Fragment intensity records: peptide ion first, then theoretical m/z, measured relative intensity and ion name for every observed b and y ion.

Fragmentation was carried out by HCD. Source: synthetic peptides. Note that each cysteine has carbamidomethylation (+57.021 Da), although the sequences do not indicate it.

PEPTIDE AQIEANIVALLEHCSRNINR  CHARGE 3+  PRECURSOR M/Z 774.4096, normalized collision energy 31
175.12	10	y1
200.10	86	b2
313.19	12	b3
442.23	4	b4
513.27	2	b5
528.76	11	y8^2
593.28	2	y9^2
627.31	2	b6
649.82	5	y10^2
706.36	9	y11^2
740.39	2	b7
741.88	23	y12^2
791.42	54	y13^2
847.96	16	y14^2
904.98	39	y15^2
940.50	59	y16^2
1005.02	84	y17^2
1061.56	100	y18^2

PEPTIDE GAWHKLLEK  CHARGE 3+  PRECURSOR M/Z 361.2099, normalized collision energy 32
129.07	47	b2
147.11	76	y1
276.16	37	y2
315.15	1	b3
315.71	4	y5^2
347.20	2	b6^2
384.24	100	y6^2
389.24	45	y3
403.74	5	b7^2
477.28	30	y7^2
502.32	49	y4
512.80	3	y8^2
580.30	8	b5
630.42	50	y5
693.38	6	b6
767.48	28	y6
806.47	2	b7

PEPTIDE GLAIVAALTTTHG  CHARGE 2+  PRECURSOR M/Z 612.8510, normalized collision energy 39
171.11	70	b2
213.10	60	y2
242.15	100	b3
314.15	24	y3
355.23	15	b4
415.19	15	y4
454.30	2	b5
516.24	18	y5
525.34	1	b6
629.33	9	y6
700.36	12	y7
771.40	21	y8
870.47	15	y9
983.55	3	y10
1054.59	1	y11

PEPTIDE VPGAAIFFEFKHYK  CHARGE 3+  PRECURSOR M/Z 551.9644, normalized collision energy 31
147.11	18	y1
197.13	11	b2
310.18	24	y2
361.70	11	y5^2
447.24	32	y3
499.76	11	y7^2
509.31	3	b6
573.29	21	y8^2
575.33	13	y4
629.83	16	y9^2
665.35	24	y10^2
700.87	18	y11^2
722.40	26	y5
729.38	100	y12^2
777.91	61	y13^2
851.44	32	y6
998.51	34	y7
1145.58	42	y8
1258.66	8	y9

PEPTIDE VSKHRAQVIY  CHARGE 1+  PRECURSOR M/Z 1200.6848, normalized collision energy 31
315.20	7	b3
452.26	10	b4
608.36	82	b5
679.40	30	b6
749.43	32	y6
807.46	25	b7
886.49	25	y7
906.53	38	b8
1014.58	10	y8
1019.61	100	b9

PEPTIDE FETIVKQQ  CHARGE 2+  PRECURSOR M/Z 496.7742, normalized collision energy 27
147.08	12	y1
275.14	11	y2
277.12	74	b2
378.17	22	b3
403.23	42	y3
491.25	4	b4
502.30	73	y4
615.38	26	y5
716.43	100	y6
845.47	10	y7
846.47	9	b7

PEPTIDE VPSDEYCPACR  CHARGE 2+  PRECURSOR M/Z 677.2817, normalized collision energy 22
175.12	2	y1
197.13	6	b2
284.16	3	b3
335.15	1	y2
399.19	4	b4
503.24	17	y4
528.23	6	b5
579.22	2	y9^2
627.75	100	y10^2
663.27	15	y5
691.29	5	b6
826.33	11	y6
851.32	6	b7
955.38	5	y7
1070.40	5	y8
1157.44	16	y9
1254.49	3	y10

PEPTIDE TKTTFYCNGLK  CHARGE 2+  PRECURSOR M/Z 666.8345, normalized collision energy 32
147.11	15	y1
230.15	66	b2
260.20	3	y2
317.22	6	y3
331.20	15	b3
431.26	11	y4
432.25	4	b4
579.31	3	b5
591.29	19	y5
616.31	12	y10^2
754.36	31	y6
901.42	28	y7
1002.47	48	y8
1103.52	100	y9